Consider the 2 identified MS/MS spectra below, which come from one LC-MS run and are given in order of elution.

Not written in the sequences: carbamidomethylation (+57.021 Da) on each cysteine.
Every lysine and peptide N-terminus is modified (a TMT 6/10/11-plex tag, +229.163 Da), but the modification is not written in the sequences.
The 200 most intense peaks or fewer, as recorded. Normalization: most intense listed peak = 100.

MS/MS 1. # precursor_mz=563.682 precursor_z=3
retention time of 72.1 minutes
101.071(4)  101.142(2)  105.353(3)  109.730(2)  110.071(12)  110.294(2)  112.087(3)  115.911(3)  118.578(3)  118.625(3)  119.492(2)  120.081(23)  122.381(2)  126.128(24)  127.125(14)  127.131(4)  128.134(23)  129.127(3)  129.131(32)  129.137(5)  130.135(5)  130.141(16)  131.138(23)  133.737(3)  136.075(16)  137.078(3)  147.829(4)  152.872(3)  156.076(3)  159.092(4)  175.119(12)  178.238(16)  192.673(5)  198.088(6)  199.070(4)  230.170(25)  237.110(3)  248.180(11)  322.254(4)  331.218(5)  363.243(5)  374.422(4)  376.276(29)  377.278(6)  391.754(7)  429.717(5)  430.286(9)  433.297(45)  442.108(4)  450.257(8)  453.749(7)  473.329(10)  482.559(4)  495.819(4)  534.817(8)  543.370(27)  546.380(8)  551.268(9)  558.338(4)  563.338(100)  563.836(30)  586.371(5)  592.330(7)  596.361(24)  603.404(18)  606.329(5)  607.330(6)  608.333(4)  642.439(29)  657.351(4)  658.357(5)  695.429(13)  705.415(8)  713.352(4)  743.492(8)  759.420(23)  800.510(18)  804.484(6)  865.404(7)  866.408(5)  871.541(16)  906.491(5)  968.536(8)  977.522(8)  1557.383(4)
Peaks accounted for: 376.276 y1 +K, 433.297 y2 +G, 546.380 y3 +I, 603.404 y4 +G, 331.218 b1 +T, 430.286 b2 +V, 543.370 b3 +I, 642.439 b4 +V, 743.492 b5 +T, 800.510 b6 +G, 871.541 b7 +A, 586.371 y4-NH3, 230.170 intact tag, 126.128 reporter, 127.125 reporter, 127.131 reporter, 128.134 reporter, 129.127 reporter, 129.131 reporter, 129.137 reporter, 130.135 reporter, 130.141 reporter, 131.138 reporter, 377.278 y1 13C
Best hit: TVIVTGANTGIGK
How sure: 0.99
Chemical formula: C69[13C]8H135N17[15N]2O22 | Intensity explained: 44% | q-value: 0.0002 | Measured neutral mass: 1688.024 Da | Residues whose order the peaks leave open: N8-T9

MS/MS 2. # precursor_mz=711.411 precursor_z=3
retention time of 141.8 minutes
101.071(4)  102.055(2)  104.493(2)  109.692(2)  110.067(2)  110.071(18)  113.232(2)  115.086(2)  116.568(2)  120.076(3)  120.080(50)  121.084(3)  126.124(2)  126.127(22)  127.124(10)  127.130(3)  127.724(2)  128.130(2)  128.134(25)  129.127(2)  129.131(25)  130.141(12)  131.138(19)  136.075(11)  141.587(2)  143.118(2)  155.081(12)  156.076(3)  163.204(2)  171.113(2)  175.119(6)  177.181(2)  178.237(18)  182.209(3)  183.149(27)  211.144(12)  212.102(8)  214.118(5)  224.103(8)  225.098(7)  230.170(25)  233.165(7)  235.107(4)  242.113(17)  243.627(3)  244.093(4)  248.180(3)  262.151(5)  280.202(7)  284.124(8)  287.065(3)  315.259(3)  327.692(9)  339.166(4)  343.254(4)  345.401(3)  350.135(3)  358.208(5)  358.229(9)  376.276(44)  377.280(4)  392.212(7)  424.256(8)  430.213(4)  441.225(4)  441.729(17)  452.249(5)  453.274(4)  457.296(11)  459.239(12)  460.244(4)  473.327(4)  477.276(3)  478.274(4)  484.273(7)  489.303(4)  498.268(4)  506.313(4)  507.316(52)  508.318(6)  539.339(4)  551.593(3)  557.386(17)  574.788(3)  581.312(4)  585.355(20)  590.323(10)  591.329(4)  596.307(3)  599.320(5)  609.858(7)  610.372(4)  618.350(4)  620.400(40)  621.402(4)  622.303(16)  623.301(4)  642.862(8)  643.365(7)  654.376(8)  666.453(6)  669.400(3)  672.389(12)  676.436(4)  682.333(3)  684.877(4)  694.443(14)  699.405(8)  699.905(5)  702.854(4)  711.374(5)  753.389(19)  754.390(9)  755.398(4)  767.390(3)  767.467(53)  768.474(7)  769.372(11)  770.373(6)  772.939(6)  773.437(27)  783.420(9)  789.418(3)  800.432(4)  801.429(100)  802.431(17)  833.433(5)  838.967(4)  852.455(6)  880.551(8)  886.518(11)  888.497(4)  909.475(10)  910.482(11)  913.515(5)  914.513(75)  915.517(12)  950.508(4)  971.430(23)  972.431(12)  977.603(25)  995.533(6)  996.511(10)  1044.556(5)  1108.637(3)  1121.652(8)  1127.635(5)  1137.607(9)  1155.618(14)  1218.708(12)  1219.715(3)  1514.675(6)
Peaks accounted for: 376.276 y1 +K, 507.316 y2 +M, 620.400 y3 +L, 767.467 y4 +F, 880.551 y5 +I, 977.603 y6 +P, 489.303 y6²⁺, 1121.652 y8 +GS, 1218.708 y9 +P, 609.858 y9²⁺, 358.229 b1 +Q, 457.296 b2 +V, 585.355 b3 +Q, 672.389 b4 +S, 801.429 b5 +E, 914.513 b6 +I, 1155.618 b9 +PGS, 654.376 b4-H2O, 783.420 b5-H2O, 1137.607 b9-H2O, 773.437 a5, 886.518 a6, 155.081 int. PG, 183.149 int. IP-CO, 211.144 int. IP, 224.103 int. PGS-H2O, 242.113 int. PGS, 339.166 int. PGSP, 452.249 int. PGSPI, 599.320 int. PGSPIF, 101.071 immonium Q, 102.055 immonium E, 120.080 immonium F, 230.170 intact tag, 126.124 reporter, 126.127 reporter, 127.124 reporter, 127.130 reporter, 128.130 reporter, 128.134 reporter, 129.127 reporter, 129.131 reporter, 130.141 reporter, 131.138 reporter, 121.084 immonium F 13C, 377.280 y1 13C, 508.318 y2 13C, 621.402 y3 13C, 768.474 y4 13C, 802.431 b5 13C, 915.517 b6 13C, 1219.715 y9 13C
Best hit: QVQSEIPGSPIFLMK
How sure: 0.99
Chemical formula: C92[13C]8H164N20[15N]2O26S | Intensity explained: 60% | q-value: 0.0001 | Measured neutral mass: 2131.211 Da | Residues whose order the peaks leave open: G8-S9

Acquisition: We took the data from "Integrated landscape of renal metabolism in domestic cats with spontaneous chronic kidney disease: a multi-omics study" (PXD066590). Organism of origin: Felis catus. Sample details: material: kidney medulla. Proteins were cut into peptides with trypsin. MS instrument: Orbitrap Fusion Lumos.